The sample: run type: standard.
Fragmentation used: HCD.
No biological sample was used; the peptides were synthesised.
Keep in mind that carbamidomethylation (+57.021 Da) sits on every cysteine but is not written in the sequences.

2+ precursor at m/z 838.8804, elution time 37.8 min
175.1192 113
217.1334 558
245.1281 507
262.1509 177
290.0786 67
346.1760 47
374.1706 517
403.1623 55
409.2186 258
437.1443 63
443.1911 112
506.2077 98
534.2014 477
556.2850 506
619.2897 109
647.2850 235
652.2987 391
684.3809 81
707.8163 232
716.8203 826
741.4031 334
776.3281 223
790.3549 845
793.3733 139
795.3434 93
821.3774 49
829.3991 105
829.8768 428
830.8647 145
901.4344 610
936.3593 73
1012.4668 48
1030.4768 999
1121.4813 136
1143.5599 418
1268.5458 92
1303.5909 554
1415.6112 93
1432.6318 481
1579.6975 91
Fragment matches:
  175.1192 y1
  217.1334 a2
  245.1281 b2
  262.1509 y2
  290.0786 int(EC)
  346.1760 a3
  374.1706 b3
  403.1623 int(ECI)
  409.2186 y3
  506.2077 a4
  534.2014 b4
  556.2850 y4
  619.2897 a5
  647.2850 b5
  652.2987 y10++
  684.3809 y5
  707.8163 y11-H2O++
  716.8203 y11++
  741.4031 y6
  776.3281 b6
  790.3549 y12++
  829.8768 precursor-H2O++
  901.4344 y7
  936.3593 b7
  1012.4668 y8-H2O
  1030.4768 y8
  1121.4813 b9
  1143.5599 y9
  1268.5458 b10
  1303.5909 y10
  1415.6112 b11
  1432.6318 y11
  1579.6975 y12
Peptide candidates:
  PFECIECGKFFSR (99%)
Modifications: only the fixed ones | Formula: C75H109N19O21S2 | Theoretical neutral mass: 1675.7487 Da | Precursor error: -1.5 ppm | Intensity explained: 94%